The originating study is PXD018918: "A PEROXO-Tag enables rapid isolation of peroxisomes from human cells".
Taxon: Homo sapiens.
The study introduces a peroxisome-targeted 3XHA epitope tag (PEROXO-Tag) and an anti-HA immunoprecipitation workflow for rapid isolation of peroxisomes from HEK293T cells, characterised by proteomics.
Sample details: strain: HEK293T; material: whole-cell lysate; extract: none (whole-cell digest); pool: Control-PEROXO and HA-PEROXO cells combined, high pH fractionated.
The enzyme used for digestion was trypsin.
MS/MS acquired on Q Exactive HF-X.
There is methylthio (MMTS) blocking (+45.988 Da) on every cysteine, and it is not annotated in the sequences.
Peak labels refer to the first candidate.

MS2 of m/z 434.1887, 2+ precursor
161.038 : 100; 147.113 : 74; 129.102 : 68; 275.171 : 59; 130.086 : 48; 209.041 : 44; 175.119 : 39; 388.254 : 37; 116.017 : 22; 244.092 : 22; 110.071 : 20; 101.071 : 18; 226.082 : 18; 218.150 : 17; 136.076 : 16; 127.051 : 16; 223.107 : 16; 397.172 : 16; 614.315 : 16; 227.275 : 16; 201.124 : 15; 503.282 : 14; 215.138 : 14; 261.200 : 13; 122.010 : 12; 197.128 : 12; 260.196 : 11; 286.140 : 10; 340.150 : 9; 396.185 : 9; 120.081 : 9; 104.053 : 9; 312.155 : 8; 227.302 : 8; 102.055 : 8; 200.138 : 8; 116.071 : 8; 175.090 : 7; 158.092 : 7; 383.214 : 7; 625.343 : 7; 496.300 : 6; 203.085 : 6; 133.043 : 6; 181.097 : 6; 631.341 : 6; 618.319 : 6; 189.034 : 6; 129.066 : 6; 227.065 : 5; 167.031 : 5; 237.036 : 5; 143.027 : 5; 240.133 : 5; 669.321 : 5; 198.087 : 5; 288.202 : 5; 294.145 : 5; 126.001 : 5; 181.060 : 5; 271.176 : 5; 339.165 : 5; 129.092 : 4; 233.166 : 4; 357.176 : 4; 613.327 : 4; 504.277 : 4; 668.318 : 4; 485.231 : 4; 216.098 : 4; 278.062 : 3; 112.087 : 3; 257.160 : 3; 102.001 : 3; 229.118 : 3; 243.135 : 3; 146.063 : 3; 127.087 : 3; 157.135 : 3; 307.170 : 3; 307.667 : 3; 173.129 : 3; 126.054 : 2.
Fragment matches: y(1) +K = 147.113 | y(2) +A = 218.150 | y(3) +G = 275.171 | y(4) +I = 388.254 | y(5) +D = 503.282 | y(6) +Q = 631.341 | b(2) +SC = 237.036 | y(1)-H2O = 129.102 | y(1)-NH3 = 130.086 | y(2)-H2O = 200.138 | y(2)-NH3 = 201.124 | y(3)-H2O = 257.160 | y(6)-H2O = 613.327 | y(6)-NH3 = 614.315 | y(6)-H2O^2 = 307.170 | a(2) = 209.041 | internal DIG = 286.140 | internal QDI = 357.176 | Q immonium = 101.071
Hits:
1. SCQDIGAK 99%
Modified residues: only the fixed ones | Explained intensity: 43% | Protein: Inosine-5'-monophosphate dehydrogenase 2 (IMPDH2, P12268) | Protein positions: 467-474 | Organism: Homo sapiens | Measured neutral mass: 866.363 Da | Specificity: one end was not made by the enzyme | Order taken from the database: S1-C2